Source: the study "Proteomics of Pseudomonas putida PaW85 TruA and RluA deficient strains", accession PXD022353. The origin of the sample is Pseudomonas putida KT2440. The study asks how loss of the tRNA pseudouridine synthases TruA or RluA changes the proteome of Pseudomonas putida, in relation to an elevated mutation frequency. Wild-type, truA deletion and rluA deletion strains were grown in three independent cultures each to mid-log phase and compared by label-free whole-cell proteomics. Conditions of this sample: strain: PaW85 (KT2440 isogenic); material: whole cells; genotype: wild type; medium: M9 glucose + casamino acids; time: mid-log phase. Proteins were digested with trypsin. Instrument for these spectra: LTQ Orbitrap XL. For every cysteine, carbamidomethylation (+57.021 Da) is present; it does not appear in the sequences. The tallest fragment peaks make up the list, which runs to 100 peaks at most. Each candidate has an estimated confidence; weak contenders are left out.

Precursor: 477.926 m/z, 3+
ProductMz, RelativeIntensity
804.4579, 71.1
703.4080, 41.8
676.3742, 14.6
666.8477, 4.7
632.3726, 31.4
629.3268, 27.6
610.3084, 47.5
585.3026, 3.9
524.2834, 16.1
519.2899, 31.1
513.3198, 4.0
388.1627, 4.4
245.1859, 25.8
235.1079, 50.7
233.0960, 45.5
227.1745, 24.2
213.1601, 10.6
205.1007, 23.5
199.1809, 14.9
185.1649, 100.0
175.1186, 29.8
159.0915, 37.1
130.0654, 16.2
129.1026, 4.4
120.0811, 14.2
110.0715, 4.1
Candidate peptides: {"VLGDGWTAITKDR": "99%"}
Modified residues: none
Formula: C63H102N18O20
Calculated mass: 1430.7518 Da
Matched intensity: 64%
Source protein: Methionine aminopeptidase (map, Q88MI1)
Taxon: Pseudomonas putida
Neutral mass: 1430.756 Da
Order not fixed by the main ion series: G3-D4, G5-W6, T10-D12
Assignments: a2 at 185.1649; y7 at 804.4579; y11^2 at 610.3084; y6 at 703.4080; Imm-W at 159.0915; y5 at 632.3726; y4 at 519.2899; y1 at 175.1186; b12^2 at 629.3268; y9^2 at 524.2834; b2 at 213.1601; y12^2 at 666.8477